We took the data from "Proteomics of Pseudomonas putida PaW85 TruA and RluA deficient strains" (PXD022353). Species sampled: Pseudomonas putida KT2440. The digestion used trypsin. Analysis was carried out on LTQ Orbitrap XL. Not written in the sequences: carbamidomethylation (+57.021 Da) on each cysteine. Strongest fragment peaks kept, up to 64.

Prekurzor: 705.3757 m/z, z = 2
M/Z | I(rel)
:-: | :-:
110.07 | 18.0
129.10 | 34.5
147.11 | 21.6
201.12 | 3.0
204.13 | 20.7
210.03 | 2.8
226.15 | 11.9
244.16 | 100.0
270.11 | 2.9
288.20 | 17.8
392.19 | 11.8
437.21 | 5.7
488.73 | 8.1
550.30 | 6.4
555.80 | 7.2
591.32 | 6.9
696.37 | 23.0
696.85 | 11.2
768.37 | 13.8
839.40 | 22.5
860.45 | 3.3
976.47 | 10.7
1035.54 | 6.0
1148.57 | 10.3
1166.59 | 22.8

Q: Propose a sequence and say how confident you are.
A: EVAHLKDELMPK
Confidence: 99%

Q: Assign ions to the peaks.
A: y2 (244.16), y1-18 (129.10), parent-18(2+) (696.37), b10 (1166.59), y1 (147.11), immonium H (110.07), y2-18 (226.15), b10-18 (1148.57), y9(2+) (555.80), y10(2+) (591.32), b5 (550.30), b9 (1035.54), b4 (437.21), y7 (860.45), a2 (201.12)